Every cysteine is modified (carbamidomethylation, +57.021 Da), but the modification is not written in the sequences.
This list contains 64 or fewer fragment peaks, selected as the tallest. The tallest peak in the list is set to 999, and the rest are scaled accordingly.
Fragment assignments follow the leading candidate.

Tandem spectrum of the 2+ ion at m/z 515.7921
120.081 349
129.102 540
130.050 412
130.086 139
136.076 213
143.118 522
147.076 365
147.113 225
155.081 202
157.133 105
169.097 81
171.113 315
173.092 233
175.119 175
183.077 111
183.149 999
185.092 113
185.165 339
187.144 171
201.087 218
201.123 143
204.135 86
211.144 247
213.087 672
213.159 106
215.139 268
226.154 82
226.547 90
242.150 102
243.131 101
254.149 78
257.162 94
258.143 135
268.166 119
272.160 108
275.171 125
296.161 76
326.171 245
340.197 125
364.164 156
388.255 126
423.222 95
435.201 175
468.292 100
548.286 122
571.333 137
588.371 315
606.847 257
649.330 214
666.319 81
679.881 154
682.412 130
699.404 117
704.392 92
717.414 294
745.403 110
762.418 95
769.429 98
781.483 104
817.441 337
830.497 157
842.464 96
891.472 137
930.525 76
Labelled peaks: 129.102 = y1-H2O, 130.086 = y1-NH3, 147.113 = y1, 173.092 = a2, 183.077 = b2-H2O, 201.087 = b2, 257.162 = y2-H2O, 258.143 = y2-NH3, 275.171 = y2, 296.161 = b3-H2O, 388.255 = y3, 588.371 = y5, 699.404 = y6-H2O, 717.414 = y6, 830.497 = y7
Top hit: EALESLLQK
Conf.: 0.99
Modified residues: none
Chemical formula: C45H79N11O16
Theoretical neutral mass: 1029.5706 Da
Precursor mass error: -0.9 ppm
Source protein: Fibronectin type-III domain-containing protein (Ferpe_1845, H9UEF3)
Location: 49-57
Taxon: Fervidobacterium pennivorans
Neutral mass: 1029.570 Da
Residues whose order the peaks leave open: E1-A2, S5-L6
Apparently also in the isolation window: LPKETIVITLACGK (3+, m/z 514.97): 204.135 = y2, 211.144 = b2, 364.164 = y3, 435.201 = y4, 548.286 = y5, 649.330 = y6, 682.412 = b6, 762.418 = y7, 781.483 = b7

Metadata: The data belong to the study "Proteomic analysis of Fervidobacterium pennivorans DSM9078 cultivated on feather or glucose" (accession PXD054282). The sample is from Fervidobacterium pennivorans DSM 9078. Sample conditions: strain: DSM 9078; genome: CP003260. Digestion was done with trypsin. Which instrument? Orbitrap Exploris 480.